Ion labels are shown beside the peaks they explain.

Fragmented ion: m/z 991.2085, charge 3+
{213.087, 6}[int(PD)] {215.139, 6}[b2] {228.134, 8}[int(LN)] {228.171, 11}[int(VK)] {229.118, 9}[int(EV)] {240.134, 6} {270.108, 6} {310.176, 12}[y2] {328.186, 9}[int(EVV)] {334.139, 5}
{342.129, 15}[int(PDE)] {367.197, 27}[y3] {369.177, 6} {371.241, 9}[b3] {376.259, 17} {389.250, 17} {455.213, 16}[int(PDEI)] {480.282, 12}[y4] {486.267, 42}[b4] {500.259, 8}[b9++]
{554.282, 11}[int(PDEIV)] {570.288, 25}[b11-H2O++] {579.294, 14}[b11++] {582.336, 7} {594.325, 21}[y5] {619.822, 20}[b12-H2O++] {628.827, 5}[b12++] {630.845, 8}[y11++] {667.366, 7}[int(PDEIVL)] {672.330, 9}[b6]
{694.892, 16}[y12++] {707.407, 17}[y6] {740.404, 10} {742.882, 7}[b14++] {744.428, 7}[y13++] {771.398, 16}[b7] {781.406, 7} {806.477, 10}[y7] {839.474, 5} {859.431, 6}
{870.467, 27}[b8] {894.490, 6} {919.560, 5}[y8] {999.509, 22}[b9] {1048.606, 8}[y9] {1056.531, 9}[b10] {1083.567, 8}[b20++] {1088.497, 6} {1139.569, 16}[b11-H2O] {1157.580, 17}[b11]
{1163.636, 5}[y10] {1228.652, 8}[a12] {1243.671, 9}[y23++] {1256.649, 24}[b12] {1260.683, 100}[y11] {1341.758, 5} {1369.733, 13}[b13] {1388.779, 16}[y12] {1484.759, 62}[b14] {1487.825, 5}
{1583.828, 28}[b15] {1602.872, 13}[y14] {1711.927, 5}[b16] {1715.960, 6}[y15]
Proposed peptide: TIRN(+0.98)GEVVEGTVIDVKPDEIVLNIGYK [confident, 98%]
PTMs: deamidation on N4 | Elemental formula: C132H219N33O44 | Monoisotopic mass: 2970.5914 Da | Error: +4.1 ppm | Bonds covered: 23 of 26 | Source protein: 30S ribosomal protein S1 (rps1, C7GDH9) | Stretches of unproven order: T1-I2, G5-E6, Y26-K27

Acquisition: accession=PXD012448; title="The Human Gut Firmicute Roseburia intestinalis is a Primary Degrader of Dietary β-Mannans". Derived from Roseburia intestinalis L1-82. Experimental condition: strain: L1-82; genome: PRJNA30005; medium: YCFA with 0.5% glucose; time: mid-exponential phase. Enzyme: trypsin. Tandem mass spectra were obtained on Q Exactive by means of HCD fragmentation.